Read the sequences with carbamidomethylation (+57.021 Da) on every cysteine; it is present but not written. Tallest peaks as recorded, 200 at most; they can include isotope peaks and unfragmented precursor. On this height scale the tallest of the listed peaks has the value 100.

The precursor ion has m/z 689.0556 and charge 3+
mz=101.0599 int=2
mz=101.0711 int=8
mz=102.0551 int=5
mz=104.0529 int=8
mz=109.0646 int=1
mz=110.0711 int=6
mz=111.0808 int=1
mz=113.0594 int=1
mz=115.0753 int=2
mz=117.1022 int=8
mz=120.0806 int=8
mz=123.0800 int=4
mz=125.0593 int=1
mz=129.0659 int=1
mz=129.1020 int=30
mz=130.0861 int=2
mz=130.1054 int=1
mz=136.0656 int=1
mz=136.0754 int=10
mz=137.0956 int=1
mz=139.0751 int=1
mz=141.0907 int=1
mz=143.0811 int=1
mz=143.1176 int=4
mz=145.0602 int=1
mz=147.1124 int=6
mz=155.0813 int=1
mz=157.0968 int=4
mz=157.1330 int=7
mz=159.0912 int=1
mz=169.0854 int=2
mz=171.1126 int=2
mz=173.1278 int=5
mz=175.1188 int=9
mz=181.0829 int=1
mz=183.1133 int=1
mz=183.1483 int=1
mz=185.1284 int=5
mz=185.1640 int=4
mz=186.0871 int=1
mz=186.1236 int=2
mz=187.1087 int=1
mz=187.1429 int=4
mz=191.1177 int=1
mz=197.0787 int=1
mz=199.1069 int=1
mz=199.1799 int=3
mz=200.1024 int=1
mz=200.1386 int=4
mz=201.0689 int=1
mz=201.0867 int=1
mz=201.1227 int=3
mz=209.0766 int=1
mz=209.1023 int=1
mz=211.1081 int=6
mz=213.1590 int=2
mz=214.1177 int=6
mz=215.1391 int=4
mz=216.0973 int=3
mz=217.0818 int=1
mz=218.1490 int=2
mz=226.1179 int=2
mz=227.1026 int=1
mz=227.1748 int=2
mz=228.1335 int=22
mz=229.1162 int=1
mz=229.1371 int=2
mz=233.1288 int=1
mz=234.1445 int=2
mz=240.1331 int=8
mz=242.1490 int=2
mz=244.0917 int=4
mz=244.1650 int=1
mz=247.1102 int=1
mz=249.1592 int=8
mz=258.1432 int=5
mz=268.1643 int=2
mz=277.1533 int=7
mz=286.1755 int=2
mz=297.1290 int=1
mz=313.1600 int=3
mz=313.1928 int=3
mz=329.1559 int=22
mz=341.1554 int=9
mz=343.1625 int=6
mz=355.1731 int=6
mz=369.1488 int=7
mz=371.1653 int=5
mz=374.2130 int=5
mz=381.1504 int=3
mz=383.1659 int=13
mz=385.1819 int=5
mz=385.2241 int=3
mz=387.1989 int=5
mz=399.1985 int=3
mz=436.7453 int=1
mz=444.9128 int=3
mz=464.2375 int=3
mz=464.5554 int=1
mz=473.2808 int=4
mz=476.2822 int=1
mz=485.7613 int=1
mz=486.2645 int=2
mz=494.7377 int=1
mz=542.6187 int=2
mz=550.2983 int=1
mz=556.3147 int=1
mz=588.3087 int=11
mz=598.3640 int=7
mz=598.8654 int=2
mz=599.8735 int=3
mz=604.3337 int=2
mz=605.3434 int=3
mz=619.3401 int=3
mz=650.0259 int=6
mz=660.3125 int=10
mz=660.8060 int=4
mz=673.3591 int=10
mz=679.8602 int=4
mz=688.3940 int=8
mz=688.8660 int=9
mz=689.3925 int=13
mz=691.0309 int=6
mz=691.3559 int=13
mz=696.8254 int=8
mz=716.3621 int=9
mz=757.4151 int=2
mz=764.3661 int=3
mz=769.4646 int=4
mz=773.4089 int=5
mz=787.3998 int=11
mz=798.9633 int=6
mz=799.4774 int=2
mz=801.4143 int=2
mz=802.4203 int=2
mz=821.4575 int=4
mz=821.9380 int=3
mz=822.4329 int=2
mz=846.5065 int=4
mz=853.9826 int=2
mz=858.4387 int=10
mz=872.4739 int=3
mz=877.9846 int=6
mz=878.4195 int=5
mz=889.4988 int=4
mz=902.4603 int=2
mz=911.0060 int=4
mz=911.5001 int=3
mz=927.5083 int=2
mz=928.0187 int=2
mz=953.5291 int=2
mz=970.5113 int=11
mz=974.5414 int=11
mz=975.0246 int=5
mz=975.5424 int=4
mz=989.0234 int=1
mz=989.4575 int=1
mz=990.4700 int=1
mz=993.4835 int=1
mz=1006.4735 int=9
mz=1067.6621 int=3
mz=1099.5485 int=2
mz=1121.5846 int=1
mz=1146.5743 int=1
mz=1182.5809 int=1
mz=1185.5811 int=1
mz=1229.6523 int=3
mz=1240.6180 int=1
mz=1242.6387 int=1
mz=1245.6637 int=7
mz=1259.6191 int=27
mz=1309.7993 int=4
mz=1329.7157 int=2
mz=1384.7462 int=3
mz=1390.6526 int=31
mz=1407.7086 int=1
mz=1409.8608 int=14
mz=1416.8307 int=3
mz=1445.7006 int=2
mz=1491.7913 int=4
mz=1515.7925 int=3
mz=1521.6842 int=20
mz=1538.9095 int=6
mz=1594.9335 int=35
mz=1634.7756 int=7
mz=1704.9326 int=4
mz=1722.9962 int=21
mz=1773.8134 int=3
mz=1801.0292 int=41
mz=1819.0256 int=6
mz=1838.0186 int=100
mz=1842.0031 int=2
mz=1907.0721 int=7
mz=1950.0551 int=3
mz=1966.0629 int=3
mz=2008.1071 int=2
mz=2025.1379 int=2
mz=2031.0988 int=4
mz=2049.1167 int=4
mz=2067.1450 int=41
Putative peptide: VQDQGQTLQVTGLRGPVLR
Confidence: 0.99
Modifications: none
Matched intensity: 26%
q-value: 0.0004
Protein: Aldehyde dehydrogenase family 16 member A1 (Aldh16a1, Q571I9)
Observed mass: 2064.145 Da
Explained peaks:
y1	175.1188
y10	1067.6621
y11++	598.3640
y13	1409.8608
y14++	769.4646
y15	1594.9335
y16	1722.9962
y17	1838.0186
y18	1966.0629
b2	228.1335
b3	343.1625
y9-NH3++	476.2822
y17-NH3++	911.0060
y18-H2O++	974.5414
y18-NH3++	975.0246
b2-NH3	211.1081
a2	200.1386
int VTG-H2O	240.1331
int VTG	258.1432
immonium Q	101.0711
b2 isotope	229.1371
y11++ isotope	598.8654
y17-NH3++ isotope	911.5001

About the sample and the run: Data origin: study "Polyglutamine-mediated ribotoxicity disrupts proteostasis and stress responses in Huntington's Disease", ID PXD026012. The study's record names Homo sapiens and Mus musculus. Proteolysis was carried out with trypsin. Multiply charged fragments may be listed at their singly charged m/z, since the data were charge-deconvoluted.